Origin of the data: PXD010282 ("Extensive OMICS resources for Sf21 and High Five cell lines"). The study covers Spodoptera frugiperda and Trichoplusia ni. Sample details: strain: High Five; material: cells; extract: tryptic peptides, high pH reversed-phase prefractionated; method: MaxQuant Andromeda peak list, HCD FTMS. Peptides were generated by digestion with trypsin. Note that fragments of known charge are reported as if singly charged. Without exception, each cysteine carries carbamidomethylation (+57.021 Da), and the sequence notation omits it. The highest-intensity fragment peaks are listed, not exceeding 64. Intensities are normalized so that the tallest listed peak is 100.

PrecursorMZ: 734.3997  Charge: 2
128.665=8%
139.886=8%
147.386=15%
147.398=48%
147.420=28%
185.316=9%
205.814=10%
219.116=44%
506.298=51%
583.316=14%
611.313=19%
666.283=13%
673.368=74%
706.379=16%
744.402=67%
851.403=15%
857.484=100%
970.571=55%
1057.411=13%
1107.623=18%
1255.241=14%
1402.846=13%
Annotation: y7 at 673.368, y8 +A at 744.402, y9 +L at 857.484, y10 +L at 970.571, y11 +H at 1107.623, b6 at 611.313, b7-H2O at 706.379, a6 at 583.316
Rank 1: GTTTHLLAPGTTAAR (0.90)
Precursor error: +0.5 ppm | Share of listed intensity explained: 56% | Cleavages seen: 5 of 14 | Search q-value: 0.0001 | Species: Trichoplusia ni | Order not fixed by the main ion series: G1-T4, P9-R15